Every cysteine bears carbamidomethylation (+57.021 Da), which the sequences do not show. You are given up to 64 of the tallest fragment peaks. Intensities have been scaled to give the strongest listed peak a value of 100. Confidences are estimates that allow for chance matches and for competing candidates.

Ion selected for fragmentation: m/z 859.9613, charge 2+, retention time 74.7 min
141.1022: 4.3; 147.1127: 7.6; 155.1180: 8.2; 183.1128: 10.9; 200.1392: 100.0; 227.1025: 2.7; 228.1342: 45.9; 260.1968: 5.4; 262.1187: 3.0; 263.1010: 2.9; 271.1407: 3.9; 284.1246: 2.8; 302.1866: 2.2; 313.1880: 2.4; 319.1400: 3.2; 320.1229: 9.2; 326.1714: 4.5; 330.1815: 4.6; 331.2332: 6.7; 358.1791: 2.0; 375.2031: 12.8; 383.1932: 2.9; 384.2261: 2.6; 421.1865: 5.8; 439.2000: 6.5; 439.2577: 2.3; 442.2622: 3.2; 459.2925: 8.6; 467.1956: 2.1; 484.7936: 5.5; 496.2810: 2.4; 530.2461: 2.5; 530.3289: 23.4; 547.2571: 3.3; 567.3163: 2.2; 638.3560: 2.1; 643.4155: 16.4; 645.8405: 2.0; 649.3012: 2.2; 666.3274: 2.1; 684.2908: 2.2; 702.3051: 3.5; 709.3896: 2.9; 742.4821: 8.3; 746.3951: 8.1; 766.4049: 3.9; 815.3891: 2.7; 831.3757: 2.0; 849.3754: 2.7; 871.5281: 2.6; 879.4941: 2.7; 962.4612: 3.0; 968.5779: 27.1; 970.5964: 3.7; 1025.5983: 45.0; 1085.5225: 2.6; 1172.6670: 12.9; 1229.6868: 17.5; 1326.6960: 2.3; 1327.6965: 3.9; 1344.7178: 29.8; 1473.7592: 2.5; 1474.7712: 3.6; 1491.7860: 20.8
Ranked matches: not identified
Precursor neutral mass: 1717.908 Da

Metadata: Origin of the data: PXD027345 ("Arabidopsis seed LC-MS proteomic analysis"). Origin (species): Arabidopsis thaliana. Sample details: strain: Columbia-0; material: germinating seeds; genotype: wild type; extract: total protein, chloroform/methanol precipitation, tryptic digest. The sample was digested using trypsin. Instrument: Q Exactive HF, HCD.